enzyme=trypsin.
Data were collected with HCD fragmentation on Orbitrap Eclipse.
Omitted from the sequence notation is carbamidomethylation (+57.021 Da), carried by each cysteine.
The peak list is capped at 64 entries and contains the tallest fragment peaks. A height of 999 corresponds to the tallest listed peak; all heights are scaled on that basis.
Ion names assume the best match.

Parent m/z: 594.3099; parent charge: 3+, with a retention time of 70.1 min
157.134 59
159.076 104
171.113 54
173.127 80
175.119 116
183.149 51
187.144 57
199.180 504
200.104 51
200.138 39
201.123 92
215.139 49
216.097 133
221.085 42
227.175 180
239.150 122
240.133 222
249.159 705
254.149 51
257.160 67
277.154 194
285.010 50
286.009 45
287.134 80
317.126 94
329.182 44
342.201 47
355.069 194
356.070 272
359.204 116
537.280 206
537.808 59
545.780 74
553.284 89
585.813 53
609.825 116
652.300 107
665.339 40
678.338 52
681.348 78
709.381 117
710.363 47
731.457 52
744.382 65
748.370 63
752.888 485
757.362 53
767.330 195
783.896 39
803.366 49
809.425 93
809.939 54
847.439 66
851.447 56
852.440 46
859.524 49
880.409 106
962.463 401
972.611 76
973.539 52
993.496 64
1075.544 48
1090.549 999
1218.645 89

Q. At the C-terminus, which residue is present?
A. Arginine, i.e. R.

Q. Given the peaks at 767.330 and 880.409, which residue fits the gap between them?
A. Observed difference: 113.079. Matching residue: leucine or isoleucine (L/I). Residue mass: 113.084.

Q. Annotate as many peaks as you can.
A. 159.076 [internal-SA], 173.127 [internal-LS-28], 175.119 [y1], 200.104 [internal-AQ], 201.123 [internal-LS], 216.097 [internal-SQ], 249.159 [a2], 257.160 [internal-QK], 277.154 [b2], 287.134 [internal-SAQ], 537.280 [y4], 545.780 [y9^2], 609.825 [y10^2], 652.300 [y5], 665.339 [y11-17^2], 744.382 [y13-17^2], 752.888 [y13^2], 767.330 [y6], 809.425 [y14^2], 880.409 [y7], 993.496 [y8], 1090.549 [y9], 1218.645 [y10]

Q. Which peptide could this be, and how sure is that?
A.
1. YLSAQKPLLDDSQFR	0.99
Looks chimeric with: LIDVTEEELK/2 at m/z 594.82, with 227.175 [b2], 342.201 [b3], 748.370 [y6], 847.439 [y7], 962.463 [y8], 1075.544 [y9]